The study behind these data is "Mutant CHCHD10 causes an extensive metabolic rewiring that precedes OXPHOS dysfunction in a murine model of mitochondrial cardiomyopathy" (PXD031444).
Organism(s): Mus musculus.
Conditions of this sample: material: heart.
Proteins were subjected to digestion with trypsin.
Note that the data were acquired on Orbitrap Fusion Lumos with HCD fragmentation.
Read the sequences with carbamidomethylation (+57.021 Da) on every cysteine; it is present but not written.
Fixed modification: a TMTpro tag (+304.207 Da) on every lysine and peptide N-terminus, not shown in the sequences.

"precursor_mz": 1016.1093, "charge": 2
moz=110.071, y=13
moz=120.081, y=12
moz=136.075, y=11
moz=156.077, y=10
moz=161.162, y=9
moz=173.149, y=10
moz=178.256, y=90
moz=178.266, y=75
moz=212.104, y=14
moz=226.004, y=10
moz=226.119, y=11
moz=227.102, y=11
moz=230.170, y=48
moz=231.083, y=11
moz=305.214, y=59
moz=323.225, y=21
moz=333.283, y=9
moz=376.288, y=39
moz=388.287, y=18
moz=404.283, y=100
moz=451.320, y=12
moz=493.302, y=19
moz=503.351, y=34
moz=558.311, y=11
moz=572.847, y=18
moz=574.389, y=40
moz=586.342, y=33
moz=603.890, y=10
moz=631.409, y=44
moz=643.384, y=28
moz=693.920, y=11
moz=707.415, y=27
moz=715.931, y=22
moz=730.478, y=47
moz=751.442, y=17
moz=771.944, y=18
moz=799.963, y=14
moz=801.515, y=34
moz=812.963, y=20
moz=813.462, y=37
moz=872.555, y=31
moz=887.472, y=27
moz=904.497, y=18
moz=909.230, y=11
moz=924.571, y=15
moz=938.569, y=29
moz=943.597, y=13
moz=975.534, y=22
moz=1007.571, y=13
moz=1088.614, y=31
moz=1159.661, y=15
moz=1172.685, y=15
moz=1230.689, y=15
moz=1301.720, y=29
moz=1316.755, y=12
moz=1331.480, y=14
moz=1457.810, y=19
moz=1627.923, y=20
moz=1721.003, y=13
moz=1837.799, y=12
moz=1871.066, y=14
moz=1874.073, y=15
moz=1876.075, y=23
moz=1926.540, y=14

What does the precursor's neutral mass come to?
A neutral mass of 2030.204 Da follows from (m/z − 1.00728) × 2.

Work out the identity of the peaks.
156.08,y1
751.44,y3
1230.69,y8
1301.72,y9
1457.81,y11
1627.92,y13
404.28,b1
503.35,b2
574.39,b3
631.41,b4
730.48,b5
801.52,b6
938.57,b13(2+)
376.29,a1
110.07,Imm-H
136.08,Imm-Y
305.21,tag ion

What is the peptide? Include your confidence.
VVAGVATALGHKYH
Match probability: 95%